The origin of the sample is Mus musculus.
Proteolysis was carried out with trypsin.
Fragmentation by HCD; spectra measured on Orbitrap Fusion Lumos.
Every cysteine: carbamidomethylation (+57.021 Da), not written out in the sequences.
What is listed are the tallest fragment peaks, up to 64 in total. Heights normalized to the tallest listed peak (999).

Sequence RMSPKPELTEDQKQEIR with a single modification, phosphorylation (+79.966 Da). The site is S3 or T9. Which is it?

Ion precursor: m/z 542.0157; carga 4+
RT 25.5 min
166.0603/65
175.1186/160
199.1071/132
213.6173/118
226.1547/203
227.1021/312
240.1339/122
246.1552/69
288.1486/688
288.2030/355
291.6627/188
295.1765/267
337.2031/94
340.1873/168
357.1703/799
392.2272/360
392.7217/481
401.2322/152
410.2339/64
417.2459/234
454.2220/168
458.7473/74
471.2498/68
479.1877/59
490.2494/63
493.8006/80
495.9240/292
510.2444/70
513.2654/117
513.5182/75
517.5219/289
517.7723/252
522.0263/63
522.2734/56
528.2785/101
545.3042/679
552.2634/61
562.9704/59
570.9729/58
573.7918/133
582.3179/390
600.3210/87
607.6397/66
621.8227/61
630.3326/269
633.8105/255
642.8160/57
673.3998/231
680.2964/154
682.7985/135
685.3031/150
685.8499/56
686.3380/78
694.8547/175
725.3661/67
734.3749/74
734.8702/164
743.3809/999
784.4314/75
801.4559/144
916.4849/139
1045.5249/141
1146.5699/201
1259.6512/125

S3 is the site: RMS(ph)PKPELTEDQKQEIR. There is a fit between y12+++ at 495.9240, y10++ at 630.3326 and y12++ at 743.3809 and S3, and none between y12+++ at 495.9240, y10++ at 630.3326 and y12++ at 743.3809 and T9.

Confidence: very strong
Identified fragments:
y1+ 175.1186
int PE-CO 199.1071
int PK 226.1547
int PE 227.1021
b2+ 288.1486
y2+ 288.2030
b5-H3PO4++ 291.6627
y5++ 337.2031
b6-H3PO4++ 340.1873
b3-H3PO4+ 357.1703
y6-H2O++ 392.2272
y6-NH3++ 392.7217
y6++ 401.2322
y3+ 417.2459
b4-H3PO4+ 454.2220
y7++ 458.7473
y12+++ 495.9240
b8++ 510.2444
precursor-H3PO4++++ 517.5219
precursor-H3PO4++++ isotope 517.7723
y4-NH3+ 528.2785
y4+ 545.3042
y14+++ 570.9729
y9++ 573.7918
b5-H3PO4+ 582.3179
y10-NH3++ 621.8227
y10++ 630.3326
b11-H3PO4++ 633.8105
y5+ 673.3998
b5+ 680.2964
b11++ 682.7985
int PELTED 685.3031
y11-H2O++ 685.8499
y11-NH3++ 686.3380
y11++ 694.8547
y12-H2O++ 734.3749
y12-NH3++ 734.8702
y12++ 743.3809
y6-NH3+ 784.4314
y6+ 801.4559
y7+ 916.4849
y8+ 1045.5249
y9+ 1146.5699
y10+ 1259.6512